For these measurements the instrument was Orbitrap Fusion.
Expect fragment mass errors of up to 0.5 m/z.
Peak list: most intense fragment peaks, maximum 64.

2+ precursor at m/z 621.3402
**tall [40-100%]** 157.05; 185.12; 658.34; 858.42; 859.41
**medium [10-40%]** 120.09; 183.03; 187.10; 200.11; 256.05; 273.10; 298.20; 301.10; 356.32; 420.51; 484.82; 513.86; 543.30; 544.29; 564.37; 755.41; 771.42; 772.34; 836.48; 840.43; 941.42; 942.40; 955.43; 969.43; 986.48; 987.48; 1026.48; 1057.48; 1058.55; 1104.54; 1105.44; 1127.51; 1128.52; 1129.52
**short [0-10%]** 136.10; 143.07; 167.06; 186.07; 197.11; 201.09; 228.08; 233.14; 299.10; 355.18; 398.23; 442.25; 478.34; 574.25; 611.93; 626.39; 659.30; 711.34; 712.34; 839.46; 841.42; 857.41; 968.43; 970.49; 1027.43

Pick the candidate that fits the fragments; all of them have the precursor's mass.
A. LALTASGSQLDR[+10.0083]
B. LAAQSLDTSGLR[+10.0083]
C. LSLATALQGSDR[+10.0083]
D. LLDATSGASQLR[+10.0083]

Candidate B, LAAQSLDTSGLR[+10.0083].

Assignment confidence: 0.99
Fragment ions: y8 (858.42); y1 or b2 (185.12); y6 (658.34); y8 13C (859.41); a2 (157.05); y5 (543.30); y10 (1057.48); y7 (771.42); y9 (986.48); y10 13C (1058.55); y8-H2O (840.43); y9-NH3 (969.43); y7 13C (772.34); b3 (256.05); y11 (1128.52); y2 (298.20); y9 13C (987.48); y11 13C (1129.52); y5 13C (544.29); y9-H2O (968.43); y9-NH3 13C (970.49); y6 13C (659.30); a3 (228.08); y4 (442.25); y3 (355.18)